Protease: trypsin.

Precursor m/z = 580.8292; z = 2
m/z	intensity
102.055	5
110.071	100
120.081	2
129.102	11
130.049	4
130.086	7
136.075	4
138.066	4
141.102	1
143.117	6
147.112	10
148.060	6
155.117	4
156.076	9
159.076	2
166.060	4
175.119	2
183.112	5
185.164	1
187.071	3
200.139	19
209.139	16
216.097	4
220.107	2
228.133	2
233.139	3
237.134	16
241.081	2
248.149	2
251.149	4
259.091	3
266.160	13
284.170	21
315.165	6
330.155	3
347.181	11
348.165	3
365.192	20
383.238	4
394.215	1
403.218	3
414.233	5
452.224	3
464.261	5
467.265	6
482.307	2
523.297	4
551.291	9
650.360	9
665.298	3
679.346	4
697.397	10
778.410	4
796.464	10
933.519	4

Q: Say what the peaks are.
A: 147.112 is y1, 284.170 is y2, 383.238 is y3, 482.307 is y4, 697.397 is y6, 796.464 is y7, 933.519 is y8, 467.265 is y8^2, 228.133 is b2, 365.192 is b3, 464.261 is b4, 551.291 is b5, 679.346 is b6, 778.410 is b7, 129.102 is y1-18, 130.086 is y1-17, 266.160 is y2-18, 347.181 is b3-18, 348.165 is b3-17, 200.139 is a2, 523.297 is a5, 209.139 is HV-28 internal, 216.097 is SQ internal, 237.134 is HV internal, 251.149 is LH internal, 315.165 is VSQ internal, 414.233 is VSQV internal, 452.224 is HVSQ internal, 110.071 is Imm-H

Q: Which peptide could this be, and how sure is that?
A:
1) NLHVSQVVHK [confident]

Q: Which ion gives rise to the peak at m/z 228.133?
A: At m/z 228.133: b2, corresponding to the first 2 residues (NL), charge 1+.